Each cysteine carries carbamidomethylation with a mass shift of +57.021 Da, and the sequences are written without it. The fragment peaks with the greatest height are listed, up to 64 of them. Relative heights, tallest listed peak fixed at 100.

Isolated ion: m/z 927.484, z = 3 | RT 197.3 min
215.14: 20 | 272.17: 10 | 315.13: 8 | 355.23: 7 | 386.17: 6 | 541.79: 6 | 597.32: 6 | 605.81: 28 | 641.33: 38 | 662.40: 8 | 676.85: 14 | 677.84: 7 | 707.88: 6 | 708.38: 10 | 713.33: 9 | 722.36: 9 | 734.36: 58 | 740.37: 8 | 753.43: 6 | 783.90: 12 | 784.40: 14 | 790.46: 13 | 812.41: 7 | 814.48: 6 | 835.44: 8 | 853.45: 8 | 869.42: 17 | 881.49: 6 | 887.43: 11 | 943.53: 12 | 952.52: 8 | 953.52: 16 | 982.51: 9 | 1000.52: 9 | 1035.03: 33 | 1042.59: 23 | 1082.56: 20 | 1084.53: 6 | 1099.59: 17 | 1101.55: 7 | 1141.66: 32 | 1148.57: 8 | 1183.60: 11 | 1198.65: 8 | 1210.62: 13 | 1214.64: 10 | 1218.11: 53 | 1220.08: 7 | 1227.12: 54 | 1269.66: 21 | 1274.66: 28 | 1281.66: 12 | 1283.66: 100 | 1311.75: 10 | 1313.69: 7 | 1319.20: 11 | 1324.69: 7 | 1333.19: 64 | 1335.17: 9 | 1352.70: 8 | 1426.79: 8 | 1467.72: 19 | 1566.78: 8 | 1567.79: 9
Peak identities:
y2 215.14
y11 1214.64
b3 355.23
b6 662.40
b7 790.46
b8 953.52
b9 1082.56
b9++ 541.79
b10 1210.62
b10++ 605.81
b11 1281.66
b11++ 641.33
b12 1352.70
b12++ 676.85
b13 1467.72
b13++ 734.36
b14 1566.78
b14++ 783.90
b18++ 1035.03
b21++ 1183.60
b22++ 1227.12
b23++ 1283.66
b24++ 1333.19
y6-H2O 597.32
b22-H2O++ 1218.11
b23-H2O++ 1274.66
b24-NH3++ 1324.69
int QAAD 386.17
b14++ isotope 784.40
b14 isotope 1567.79
Best candidate: LLQVAHQYEQAADVFAQRPEASLVP (confidence 99%)
Formula: C125H194N34O38
Monoisotopic mass: 2779.4293 Da
Share of listed intensity explained: 67%
Bond coverage: 15 of 24
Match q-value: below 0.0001

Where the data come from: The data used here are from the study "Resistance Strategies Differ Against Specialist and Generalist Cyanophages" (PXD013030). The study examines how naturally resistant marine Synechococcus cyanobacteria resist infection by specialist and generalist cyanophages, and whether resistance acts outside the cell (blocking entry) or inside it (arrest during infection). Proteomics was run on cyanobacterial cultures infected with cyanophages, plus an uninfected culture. Sample conditions: organism: Synechococcus; treatment: uninfected. Digestion: trypsin. Recorded with HCD fragmentation (instrument: Q Exactive).